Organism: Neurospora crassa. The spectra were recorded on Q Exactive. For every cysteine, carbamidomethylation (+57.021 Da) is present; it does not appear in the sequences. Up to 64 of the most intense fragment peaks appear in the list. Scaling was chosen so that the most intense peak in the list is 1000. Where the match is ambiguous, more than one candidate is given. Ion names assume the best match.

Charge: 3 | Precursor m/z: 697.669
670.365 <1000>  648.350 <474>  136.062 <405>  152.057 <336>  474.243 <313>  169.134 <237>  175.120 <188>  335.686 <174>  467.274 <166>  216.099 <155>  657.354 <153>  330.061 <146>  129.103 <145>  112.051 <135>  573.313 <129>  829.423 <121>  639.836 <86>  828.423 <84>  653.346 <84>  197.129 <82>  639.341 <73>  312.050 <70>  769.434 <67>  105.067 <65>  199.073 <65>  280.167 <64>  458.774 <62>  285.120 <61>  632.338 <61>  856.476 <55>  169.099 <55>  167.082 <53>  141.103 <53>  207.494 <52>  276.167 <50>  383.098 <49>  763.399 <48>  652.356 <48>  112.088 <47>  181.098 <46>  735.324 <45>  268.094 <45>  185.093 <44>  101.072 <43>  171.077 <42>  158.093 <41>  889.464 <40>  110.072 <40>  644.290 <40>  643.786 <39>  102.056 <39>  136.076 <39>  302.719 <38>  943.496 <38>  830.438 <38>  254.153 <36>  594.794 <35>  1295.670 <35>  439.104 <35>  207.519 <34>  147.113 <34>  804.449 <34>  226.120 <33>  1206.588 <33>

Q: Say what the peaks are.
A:
175.12	y1
474.24	y5
573.31	y6
670.37	y7
335.69	y7 2+
769.43	y8
943.50	y10
216.10	b2
383.10	b3
735.32	b6
158.09	y1-NH3
889.46	y19-H3PO4 2+
199.07	b2-NH3
285.12	b3-H3PO4
254.15	PVG internal
467.27	PVRGG internal
101.07	immonium Q
112.09	immonium R-NH3

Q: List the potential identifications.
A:
1. SQS(ph)PVRGGPTTSSVPVGAGNR: 98%

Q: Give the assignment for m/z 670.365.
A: m/z 670.365 is identified as y7, representing the last 7 residues (PVGAGNR), charge 1+.

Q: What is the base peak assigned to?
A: The peak at m/z 670.365 is the ion y7, which here means the last 7 residues (PVGAGNR), charge 1+.

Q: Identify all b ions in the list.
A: b2, b3 and b6.